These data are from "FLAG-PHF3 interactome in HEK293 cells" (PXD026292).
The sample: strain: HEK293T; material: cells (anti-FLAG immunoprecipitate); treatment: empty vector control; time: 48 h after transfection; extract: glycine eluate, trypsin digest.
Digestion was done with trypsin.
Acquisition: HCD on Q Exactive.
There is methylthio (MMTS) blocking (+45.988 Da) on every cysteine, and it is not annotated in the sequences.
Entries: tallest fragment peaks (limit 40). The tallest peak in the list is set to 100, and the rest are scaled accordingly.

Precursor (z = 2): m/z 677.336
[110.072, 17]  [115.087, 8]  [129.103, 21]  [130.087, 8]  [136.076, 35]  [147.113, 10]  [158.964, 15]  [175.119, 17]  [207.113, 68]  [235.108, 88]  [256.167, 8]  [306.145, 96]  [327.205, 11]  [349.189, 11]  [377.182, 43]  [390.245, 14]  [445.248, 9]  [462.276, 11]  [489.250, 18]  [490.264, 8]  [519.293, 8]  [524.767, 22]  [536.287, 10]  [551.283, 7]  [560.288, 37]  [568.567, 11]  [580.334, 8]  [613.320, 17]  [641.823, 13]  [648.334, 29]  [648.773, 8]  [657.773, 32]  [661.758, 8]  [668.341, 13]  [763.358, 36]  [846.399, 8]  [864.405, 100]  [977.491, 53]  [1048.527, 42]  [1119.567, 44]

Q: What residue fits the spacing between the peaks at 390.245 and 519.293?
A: With a residue mass of 129.043, glutamate (E) matches the gap of 129.048.

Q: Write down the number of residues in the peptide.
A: 12 residues in total.

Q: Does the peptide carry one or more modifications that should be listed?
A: No modification to report.

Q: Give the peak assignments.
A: 147.113 is y1; 390.245 is y3; 519.293 is y4; 648.334 is y5; 763.358 is y6; 864.405 is y7; 977.491 is y8; 489.250 is y8^2+; 1048.527 is y9; 524.767 is y9^2+; 1119.567 is y10; 560.288 is y10^2+; 641.823 is y11^2+; 235.108 is b2; 306.145 is b3; 377.182 is b4; 490.264 is b5; 129.103 is y1-H2O; 130.087 is y1-NH3; 846.399 is y7-H2O; 551.283 is y10-H2O^2+; 207.113 is a2; 349.189 is a4; 256.167 is int(AAL); 136.076 is immonium Y

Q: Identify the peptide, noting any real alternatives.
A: AYAALTDEESRK
Confidence: 99%
Lower-ranked matches: none in contention

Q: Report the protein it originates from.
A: Translocation protein SEC63 homolog (SEC63, Q9UGP8), residues 148 to 159.

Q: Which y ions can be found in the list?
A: y1, y3, y4, y5, y6, y7, y8, y9, y10 and y11.

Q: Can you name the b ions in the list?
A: b2, b3, b4 and b5.